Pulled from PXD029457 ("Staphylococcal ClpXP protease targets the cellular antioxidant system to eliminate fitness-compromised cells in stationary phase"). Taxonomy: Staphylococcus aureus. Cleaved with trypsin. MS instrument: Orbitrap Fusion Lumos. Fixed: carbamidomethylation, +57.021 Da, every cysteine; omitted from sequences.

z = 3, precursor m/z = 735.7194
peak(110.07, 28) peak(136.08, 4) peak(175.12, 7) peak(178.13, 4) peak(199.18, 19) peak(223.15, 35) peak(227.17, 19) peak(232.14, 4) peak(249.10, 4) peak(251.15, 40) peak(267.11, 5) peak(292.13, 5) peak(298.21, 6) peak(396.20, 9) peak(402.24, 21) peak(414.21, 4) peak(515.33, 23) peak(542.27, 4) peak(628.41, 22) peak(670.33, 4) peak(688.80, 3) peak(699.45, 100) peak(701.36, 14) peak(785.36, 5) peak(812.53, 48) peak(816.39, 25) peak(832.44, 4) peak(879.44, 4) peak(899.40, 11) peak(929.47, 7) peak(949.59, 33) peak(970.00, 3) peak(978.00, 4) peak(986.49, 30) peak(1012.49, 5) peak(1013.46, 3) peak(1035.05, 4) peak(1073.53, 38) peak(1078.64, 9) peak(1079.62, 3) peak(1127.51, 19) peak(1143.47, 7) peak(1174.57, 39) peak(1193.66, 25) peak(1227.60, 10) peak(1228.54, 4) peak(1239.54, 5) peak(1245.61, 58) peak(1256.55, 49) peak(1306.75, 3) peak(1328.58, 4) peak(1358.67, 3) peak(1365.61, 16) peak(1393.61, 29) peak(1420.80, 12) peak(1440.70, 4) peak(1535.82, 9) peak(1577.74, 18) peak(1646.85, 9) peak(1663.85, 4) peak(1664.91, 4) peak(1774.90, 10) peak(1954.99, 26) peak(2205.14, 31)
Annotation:
- 175.12: y1 +R
- 232.14: y2 +G
- 402.24: y4 +GI
- 515.33: y5 +I
- 628.41: y6 +I
- 699.45: y7 +A
- 812.53: y8 +I
- 949.59: y9 +H
- 1078.64: y10 +E
- 1193.66: y11 +D
- 1306.75: y12 +L
- 1420.80: y13 +N
- 1535.82: y14 +D
- 1663.85: y15 +Q
- 832.44: y15^2
- 1954.99: y17 +YQ
- 978.00: y17^2
- 251.15: b2 +HL
- 414.21: b3 +Y
- 542.27: b4 +Q
- 670.33: b5 +Q
- 785.36: b6 +D
- 899.40: b7 +N
- 1012.49: b8 +L
- 1127.51: b9 +D
- 1256.55: b10 +E
- 1393.61: b11 +H
- 1577.74: b13 +IA
- 1646.85: y15-17
- 1774.90: y16-17
- 396.20: b3-18
- 1239.54: b10-17
- 688.80: b11-17^2
- 223.15: a2
- 1365.61: a11
- 2205.14: precursor
- 199.18: int(II-28)
- 227.17: int(II)
- 249.10: int(EH-18)
- 267.11: int(EH)
- 292.13: int(YQ)
- 298.21: int(IAI)
- 110.07: immonium H
- 136.08: immonium Y
ID: HLYQQDNLDEHIAIIGIGR
Reliability: 99%
Precursor error: +1.2 ppm
Intensity explained: 74%
Bonds covered: 16 of 18
Precursor neutral mass: 2204.136 Da
Termini: one end was not made by the enzyme
Order not shown by the fragments: H1-L2, G16-I17